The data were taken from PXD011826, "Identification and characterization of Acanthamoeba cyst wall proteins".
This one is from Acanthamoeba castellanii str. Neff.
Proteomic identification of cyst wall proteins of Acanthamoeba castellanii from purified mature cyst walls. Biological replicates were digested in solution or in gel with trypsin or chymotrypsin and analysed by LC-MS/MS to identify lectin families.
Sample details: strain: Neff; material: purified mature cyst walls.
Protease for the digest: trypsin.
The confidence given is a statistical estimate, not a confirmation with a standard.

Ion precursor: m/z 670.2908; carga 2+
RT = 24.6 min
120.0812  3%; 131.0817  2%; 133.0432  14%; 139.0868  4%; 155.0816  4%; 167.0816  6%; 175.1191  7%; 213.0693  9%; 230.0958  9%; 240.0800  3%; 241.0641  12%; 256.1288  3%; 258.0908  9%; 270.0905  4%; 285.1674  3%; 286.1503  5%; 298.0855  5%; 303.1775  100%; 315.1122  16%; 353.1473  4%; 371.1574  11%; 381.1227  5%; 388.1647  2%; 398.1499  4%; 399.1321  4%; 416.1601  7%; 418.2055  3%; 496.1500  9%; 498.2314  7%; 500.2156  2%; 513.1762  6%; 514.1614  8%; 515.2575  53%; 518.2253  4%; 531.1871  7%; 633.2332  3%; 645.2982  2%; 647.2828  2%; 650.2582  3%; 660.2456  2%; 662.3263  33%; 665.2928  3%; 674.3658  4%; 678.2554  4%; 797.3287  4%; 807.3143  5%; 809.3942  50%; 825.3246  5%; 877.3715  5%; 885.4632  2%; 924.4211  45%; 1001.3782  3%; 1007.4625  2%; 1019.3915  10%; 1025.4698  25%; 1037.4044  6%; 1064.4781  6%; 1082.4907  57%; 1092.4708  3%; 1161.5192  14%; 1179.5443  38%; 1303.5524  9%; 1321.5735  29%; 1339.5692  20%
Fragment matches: none
Best hit: not identified